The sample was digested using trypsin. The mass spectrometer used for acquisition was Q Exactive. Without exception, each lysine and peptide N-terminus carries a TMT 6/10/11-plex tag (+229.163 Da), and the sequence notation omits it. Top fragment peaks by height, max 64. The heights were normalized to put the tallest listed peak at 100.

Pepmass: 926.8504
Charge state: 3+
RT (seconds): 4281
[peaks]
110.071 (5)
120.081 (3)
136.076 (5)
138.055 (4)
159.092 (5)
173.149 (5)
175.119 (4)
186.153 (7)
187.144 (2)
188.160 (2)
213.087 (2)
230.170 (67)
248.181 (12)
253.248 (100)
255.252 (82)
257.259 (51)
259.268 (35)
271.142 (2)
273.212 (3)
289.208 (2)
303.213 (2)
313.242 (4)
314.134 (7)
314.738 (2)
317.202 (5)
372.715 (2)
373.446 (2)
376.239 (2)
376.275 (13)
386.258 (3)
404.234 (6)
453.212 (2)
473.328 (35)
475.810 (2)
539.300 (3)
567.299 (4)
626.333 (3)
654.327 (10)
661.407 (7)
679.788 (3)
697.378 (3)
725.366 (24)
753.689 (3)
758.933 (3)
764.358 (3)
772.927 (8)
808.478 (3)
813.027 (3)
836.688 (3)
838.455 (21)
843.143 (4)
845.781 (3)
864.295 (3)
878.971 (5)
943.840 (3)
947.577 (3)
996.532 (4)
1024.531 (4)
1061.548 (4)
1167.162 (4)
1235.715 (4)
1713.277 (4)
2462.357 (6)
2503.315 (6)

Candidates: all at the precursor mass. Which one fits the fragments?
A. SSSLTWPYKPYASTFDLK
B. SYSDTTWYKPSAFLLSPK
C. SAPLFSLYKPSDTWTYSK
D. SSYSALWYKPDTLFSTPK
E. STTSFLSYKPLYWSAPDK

Option D, SSYSALWYKPDTLFSTPK.

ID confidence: 99%
Peak assignments: imm. F 120.081, imm. Y 136.076, imm. W 159.092, cleaved tag 230.170, a1 289.208, int PDT 314.134, b1 317.202, a2 376.239, y1 376.275, b2 404.234, y2 473.328, a3 539.300, b3 567.299, a4 626.333, b4 654.327, y4 661.407, b5 725.366, b9^2+ 772.927, y5 808.478, b6 838.455, b11^2+ 878.971, a7 996.532, b7 1024.531, y17 2462.357